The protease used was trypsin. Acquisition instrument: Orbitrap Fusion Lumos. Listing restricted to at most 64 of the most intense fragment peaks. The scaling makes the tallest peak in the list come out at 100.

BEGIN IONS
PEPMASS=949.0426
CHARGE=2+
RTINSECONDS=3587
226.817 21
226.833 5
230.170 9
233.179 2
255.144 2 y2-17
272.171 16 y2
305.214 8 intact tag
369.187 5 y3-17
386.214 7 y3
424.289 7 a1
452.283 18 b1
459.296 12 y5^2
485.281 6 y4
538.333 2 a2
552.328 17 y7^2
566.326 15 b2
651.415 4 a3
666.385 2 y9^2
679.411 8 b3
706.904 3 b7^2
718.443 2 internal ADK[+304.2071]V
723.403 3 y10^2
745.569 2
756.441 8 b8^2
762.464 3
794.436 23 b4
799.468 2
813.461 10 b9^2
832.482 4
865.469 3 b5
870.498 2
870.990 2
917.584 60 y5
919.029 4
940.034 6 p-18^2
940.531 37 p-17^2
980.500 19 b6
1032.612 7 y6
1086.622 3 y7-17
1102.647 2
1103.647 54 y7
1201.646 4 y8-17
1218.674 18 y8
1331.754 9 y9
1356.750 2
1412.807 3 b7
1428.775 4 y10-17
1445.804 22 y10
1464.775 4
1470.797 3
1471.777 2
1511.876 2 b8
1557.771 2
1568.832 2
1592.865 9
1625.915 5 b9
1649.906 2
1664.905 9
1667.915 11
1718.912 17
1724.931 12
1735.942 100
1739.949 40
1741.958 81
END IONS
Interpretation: [+304.2071]-FNIDADK[+304.2071]VNPR, 0.99
Chemical formula: C72[13C]14H139N19[15N]4O24; Calculated monoisotopic mass: 1896.0714 Da; Matched intensity: 55%; Cleavages seen: 9 of 10; Observed mass: 1896.071 Da